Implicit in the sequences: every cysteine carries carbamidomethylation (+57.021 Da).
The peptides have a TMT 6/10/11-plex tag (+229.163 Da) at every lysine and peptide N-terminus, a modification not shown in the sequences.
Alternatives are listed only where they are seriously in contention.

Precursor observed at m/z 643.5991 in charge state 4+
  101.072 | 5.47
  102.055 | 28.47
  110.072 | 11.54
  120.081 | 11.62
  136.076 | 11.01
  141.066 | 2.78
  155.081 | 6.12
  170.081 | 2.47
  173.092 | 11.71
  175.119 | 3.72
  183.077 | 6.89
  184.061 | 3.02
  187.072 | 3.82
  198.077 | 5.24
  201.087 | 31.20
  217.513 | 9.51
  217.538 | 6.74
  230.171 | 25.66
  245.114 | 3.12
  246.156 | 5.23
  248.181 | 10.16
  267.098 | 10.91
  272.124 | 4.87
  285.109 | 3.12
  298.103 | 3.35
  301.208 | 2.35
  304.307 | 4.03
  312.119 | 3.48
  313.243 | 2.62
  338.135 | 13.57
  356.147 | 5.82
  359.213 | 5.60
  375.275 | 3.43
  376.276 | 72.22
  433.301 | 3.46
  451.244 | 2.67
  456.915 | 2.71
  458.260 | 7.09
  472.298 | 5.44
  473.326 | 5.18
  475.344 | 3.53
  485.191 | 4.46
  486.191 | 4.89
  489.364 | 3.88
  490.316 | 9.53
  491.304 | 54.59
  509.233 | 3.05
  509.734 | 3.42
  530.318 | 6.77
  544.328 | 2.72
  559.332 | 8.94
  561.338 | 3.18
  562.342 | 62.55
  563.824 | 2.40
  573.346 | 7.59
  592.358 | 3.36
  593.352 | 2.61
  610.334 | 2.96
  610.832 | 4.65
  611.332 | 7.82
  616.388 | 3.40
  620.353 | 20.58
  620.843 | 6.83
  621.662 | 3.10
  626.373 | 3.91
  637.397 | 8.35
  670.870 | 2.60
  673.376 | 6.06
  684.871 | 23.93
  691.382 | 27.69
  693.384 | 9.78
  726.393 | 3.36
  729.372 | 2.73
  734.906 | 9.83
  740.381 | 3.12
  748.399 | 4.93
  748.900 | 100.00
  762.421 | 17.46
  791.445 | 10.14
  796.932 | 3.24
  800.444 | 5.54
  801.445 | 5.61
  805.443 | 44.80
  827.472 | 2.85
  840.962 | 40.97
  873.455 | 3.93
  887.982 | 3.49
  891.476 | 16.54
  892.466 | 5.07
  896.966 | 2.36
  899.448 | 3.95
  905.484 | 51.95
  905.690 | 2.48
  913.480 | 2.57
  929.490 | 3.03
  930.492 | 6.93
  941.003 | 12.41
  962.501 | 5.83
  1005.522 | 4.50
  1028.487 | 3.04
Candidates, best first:
- ELSAERPLNEQIAEAEADK | 0.99
Elemental formula: C104[13C]8H185N27[15N]2O39 | Monoisotopic mass: 2570.3594 Da | Mass error: +3.1 ppm | Matched intensity: 67% | Bond coverage: 14 of 18 | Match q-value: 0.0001 | Protein: Secretogranin-3 (Scg3, P47868) | Protein's organism: Rattus norvegicus | Stretches of unproven order: A4-R6, P7-N9
Annotation:
  101.072 immonium Q
  102.055 immonium E
  173.092 internal-AE-CO
  183.077 internal-AE-H2O
  187.072 internal-AD
  201.087 internal-AE
  230.171 intact tag
  246.156 y2(2+)
  272.124 internal-AEA
  359.213 b1
  376.276 y1
  458.260 b6(2+)
  472.298 b2
  491.304 y2
  544.328 y3-H2O
  559.332 b3
  562.342 y3
  620.353 b9(2+)
  673.376 y4-H2O
  684.871 b10(2+)
  691.382 y4
  740.381 b11-NH3(2+)
  748.900 b11(2+)
  762.421 y5
  796.932 b12-NH3(2+)
  805.443 b12(2+)
  840.962 b13(2+)
  873.455 y6-H2O
  896.966 b14-NH3(2+)
  905.484 b14(2+)
  941.003 b15(2+)
  962.501 y7
  1005.522 b16(2+)

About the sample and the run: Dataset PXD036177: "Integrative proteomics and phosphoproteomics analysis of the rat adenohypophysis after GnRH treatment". Sample from Rattus norvegicus. Sample conditions: material: adenohypophysis; multiplexed conditions: negative control and GnRH (gonadorelin) treated. For digestion, trypsin was used. Fragmentation was carried out by HCD, with Q Exactive HF as the instrument.